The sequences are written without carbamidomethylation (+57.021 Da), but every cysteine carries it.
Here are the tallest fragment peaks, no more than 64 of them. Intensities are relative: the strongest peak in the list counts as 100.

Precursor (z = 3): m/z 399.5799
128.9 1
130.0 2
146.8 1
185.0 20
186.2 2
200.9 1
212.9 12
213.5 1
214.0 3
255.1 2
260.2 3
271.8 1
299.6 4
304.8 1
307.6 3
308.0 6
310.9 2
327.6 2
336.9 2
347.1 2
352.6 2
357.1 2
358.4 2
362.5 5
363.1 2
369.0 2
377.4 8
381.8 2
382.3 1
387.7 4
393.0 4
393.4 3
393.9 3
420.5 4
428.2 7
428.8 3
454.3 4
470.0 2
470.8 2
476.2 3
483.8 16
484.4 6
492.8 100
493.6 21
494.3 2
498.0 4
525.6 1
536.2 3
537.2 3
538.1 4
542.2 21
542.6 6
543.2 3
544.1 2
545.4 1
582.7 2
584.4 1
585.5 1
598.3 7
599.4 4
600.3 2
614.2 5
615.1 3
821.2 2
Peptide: IVEAGEPLKIK (prob. 99%)
Modifications: none; Calculated monoisotopic mass: 1195.7176 Da; Share of listed intensity explained: 52%; Cleavages seen: 5 of 10; From protein: PRIT domain-containing protein (A0AAU7BBB6); Measured neutral mass: 1195.718 Da
Interpreted peaks:
- a2, 185.0
- b2, 212.9
- y2, 260.2
- y8^2, 428.2
- y9-H2O^2, 483.8
- y9^2, 492.8
- y10^2, 542.2
- y5, 598.3

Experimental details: Source species: Dyscophus guineti. Sample details: time: adult. The digest was prepared with trypsin. Instrument = Q Exactive. The fragment scans are low resolution (about ±0.5 m/z).